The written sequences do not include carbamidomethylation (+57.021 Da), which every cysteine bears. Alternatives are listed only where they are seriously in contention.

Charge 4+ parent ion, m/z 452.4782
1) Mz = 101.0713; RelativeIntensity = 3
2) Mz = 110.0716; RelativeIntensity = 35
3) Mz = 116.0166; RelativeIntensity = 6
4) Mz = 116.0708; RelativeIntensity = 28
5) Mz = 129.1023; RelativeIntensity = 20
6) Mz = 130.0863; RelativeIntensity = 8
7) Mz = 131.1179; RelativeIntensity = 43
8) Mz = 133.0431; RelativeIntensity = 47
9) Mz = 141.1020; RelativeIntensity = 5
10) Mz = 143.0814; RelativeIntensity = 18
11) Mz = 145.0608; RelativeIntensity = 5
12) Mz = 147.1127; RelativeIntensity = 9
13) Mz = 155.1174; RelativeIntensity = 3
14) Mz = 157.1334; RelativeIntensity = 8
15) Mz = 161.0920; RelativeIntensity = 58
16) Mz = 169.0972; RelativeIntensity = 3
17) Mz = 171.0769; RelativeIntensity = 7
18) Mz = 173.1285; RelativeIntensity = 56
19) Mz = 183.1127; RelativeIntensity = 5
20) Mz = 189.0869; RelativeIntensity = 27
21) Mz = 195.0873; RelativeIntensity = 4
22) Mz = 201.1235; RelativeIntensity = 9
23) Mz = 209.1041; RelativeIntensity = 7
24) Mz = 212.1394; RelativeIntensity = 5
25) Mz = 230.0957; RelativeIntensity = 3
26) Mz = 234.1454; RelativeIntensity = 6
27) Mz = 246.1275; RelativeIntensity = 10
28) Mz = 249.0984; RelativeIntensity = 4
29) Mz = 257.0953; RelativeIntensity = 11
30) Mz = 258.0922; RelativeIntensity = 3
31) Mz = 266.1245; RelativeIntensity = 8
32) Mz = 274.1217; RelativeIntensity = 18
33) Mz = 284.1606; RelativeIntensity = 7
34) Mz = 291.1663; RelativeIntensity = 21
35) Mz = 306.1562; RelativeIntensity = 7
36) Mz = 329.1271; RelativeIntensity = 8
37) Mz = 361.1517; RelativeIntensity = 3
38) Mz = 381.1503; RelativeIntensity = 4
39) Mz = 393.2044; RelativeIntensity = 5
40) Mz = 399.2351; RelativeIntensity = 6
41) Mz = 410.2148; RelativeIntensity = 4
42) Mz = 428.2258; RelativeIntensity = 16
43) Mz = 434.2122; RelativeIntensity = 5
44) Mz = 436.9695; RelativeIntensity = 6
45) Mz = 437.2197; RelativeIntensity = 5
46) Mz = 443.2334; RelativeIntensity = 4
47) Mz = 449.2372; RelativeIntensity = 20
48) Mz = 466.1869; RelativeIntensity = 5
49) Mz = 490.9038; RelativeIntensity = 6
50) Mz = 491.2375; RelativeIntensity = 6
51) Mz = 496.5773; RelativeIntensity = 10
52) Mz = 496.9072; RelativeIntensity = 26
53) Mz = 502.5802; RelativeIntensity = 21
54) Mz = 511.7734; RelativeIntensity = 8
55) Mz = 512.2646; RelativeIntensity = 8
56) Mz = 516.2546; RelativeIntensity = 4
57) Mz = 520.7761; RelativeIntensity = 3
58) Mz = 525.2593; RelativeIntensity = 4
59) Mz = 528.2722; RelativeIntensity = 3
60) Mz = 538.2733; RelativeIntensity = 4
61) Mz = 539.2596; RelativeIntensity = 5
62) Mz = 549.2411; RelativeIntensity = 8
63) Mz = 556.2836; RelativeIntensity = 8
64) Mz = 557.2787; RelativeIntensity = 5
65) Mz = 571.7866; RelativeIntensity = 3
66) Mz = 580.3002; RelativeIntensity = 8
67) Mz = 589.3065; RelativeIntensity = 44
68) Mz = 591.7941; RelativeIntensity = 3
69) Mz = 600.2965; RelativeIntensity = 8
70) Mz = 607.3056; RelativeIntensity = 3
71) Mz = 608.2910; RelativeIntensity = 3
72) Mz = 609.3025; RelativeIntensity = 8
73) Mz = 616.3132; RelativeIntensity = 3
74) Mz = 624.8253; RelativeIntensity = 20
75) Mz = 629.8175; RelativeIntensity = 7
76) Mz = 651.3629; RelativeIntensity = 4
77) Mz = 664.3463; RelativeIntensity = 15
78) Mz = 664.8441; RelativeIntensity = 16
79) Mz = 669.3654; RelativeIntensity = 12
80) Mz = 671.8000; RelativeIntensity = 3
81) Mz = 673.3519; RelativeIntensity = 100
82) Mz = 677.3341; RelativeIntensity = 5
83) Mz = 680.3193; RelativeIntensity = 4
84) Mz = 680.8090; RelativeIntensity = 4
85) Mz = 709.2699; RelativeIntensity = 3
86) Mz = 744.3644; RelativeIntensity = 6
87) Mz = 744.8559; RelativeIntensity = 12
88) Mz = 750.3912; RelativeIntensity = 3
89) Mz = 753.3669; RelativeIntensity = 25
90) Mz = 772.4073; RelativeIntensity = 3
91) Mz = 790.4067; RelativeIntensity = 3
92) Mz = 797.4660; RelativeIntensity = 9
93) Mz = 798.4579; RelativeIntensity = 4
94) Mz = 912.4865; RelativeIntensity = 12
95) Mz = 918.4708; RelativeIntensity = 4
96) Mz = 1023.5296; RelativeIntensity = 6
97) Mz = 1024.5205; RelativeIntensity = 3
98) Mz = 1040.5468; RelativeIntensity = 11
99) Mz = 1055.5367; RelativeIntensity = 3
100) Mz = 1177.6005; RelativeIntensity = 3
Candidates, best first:
1. TSLCPAHQDKLQHGSK [confident, 99%]
Calculated monoisotopic mass: 1805.8843 Da | Species: Homo sapiens
Matched peaks: 101.07 = Imm-Q, 110.07 = Imm-H, 129.10 = y1-H2O, 130.09 = y1-NH3, 133.04 = Imm-C(cam), 141.10 = int. PA-CO, 145.06 = int. GS, 147.11 = y1, 161.09 = a2, 169.10 = int. PA, 171.08 = b2-H2O, 173.13 = int. SL-CO, 183.11 = int. SL-H2O, 189.09 = b2, 195.09 = int. HG, 201.12 = int. SL, 209.10 = int. AH, 230.10 = int. CP-CO, 234.15 = y2, 246.13 = int. LC-CO, 258.09 = int. CP, 266.12 = int. HQ, 274.12 = int. LC, 284.16 = b3-H2O, 291.17 = y3, 306.16 = int. PAH, 329.13 = int. CPA, 361.15 = int. SLC, 381.15 = int. HQD, 393.20 = y10 3+, 399.24 = y7 2+, 410.21 = y4-H2O, 428.23 = y4, 434.21 = int. PAHQ, 449.24 = y12 3+, 466.19 = int. CPAH, 502.58 = y13 3+, 511.77 = y9-H2O 2+, 512.26 = y9-NH3 2+, 520.78 = y9 2+, 525.26 = b14 3+, 538.27 = y5-H2O, 539.26 = y5-NH3, 549.24 = int. PAHQD, 556.28 = y5, 580.30 = y10-H2O 2+, 589.31 = y10 2+, 616.31 = y11-NH3 2+, 624.83 = y11 2+, 651.36 = y6-H2O, 664.35 = y12-H2O 2+, 664.84 = y12-NH3 2+, 669.37 = y6, 673.35 = y12 2+, 677.33 = int. PAHQDK, 744.36 = y13-H2O 2+, 744.86 = y13-NH3 2+, 753.37 = y13 2+, 797.47 = y7, 912.49 = y8, 1023.53 = y9-NH3, 1040.55 = y9, 1177.60 = y10

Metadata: The sample under study is from Homo sapiens. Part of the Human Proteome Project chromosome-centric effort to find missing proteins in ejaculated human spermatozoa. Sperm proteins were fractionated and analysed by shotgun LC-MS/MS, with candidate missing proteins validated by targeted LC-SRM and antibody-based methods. Recorded for this sample: material: ejaculated spermatozoa. For these spectra the fragmentation method was HCD.